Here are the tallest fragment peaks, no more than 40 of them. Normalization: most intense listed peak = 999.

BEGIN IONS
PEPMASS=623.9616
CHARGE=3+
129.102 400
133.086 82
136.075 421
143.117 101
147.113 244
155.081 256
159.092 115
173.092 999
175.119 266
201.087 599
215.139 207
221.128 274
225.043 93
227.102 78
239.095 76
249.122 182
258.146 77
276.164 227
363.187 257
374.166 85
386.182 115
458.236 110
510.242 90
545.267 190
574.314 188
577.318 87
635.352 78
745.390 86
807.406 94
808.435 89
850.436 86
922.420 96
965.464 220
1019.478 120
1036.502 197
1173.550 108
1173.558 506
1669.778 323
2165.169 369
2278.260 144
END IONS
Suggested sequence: AETFTFHADIC[Carbamidomethyl]TLSEK [secure, 99%]
PTMs: carbamidomethylation on C11
Intensity explained: 60%
Backbone bonds with an ion: 8 of 15
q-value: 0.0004
Organism: Homo sapiens
Measured neutral mass: 1868.863 Da
Peptide ends: one end was not made by the enzyme
Stretches of unproven order: A1-E2, T3-F6, I10-C11, T12-L13, S14-E15
Annotation: 129.102 -> y1-H2O | 147.113 -> y1 | 173.092 -> a2 | 201.087 -> b2 | 215.139 -> TL internal | 221.128 -> TF-CO internal | 249.122 -> TF internal | 258.146 -> y2-H2O | 363.187 -> y3 | 386.182 -> TFH internal | 510.242 -> y9-NH3++ | 577.318 -> y5 | 850.436 -> y7 | 965.464 -> y8 | 1019.478 -> y9-NH3 | 1036.502 -> y9 | 1173.558 -> y10 | 1669.778 -> y14

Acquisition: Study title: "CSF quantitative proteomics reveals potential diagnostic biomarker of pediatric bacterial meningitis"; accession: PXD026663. The sample was prepared from Homo sapiens. Experimental condition: material: cerebrospinal fluid. enzyme=trypsin. Data were collected on Q Exactive. Peaks come from MaxQuant's processed lists, in which most multiply charged fragments are given as 1+.